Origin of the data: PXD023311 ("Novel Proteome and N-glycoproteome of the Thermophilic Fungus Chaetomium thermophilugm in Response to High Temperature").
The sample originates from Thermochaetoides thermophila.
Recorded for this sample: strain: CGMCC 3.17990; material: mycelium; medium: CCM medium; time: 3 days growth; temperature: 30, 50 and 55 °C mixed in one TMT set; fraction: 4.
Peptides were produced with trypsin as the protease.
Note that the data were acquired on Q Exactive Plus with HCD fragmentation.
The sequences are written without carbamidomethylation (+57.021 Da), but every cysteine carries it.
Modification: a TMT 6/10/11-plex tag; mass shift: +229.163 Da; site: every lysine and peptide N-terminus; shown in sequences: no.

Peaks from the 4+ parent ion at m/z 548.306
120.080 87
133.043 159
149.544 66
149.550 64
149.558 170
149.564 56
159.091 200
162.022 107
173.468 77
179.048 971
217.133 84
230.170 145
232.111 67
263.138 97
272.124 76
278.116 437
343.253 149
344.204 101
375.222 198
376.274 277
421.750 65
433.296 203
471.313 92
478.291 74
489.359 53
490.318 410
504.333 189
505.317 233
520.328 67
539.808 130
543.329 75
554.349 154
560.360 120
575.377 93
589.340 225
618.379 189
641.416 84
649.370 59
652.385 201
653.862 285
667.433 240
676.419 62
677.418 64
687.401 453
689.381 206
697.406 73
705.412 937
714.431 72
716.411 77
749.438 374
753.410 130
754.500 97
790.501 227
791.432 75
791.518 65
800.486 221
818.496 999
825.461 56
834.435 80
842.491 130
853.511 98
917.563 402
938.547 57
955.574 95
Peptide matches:
1. IPNLWCVSSIDSVNK	near certain
Mods: only the fixed ones | Calculated mass: 2189.1920 Da | Share of listed intensity explained: 18% | Bonds covered: 8 of 14 | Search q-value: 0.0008 | Source protein: Pyridoxal phosphate homeostasis protein (CTHT_0007390, G0RYP2) | Species: Chaetomium thermophilum | Observed mass: 2189.195 Da
Assignments:
* 490.318 = y2+
* 376.274 = y1+
* 667.433 = b4+
* 589.340 = y9++
* 159.091 = imm W
* 133.043 = imm C(cam)
* 554.349 = b3+
* 343.253 = b1+
* 230.170 = cleaved tag
* 853.511 = b5+
* 676.419 = y4+
Likely also present: VIAQLLQESGK, 3+, precursor 548.67. Ions: y2+ 433.296, y3+ 520.328, b4+ 641.416, y4+ 649.370, b5+ 754.500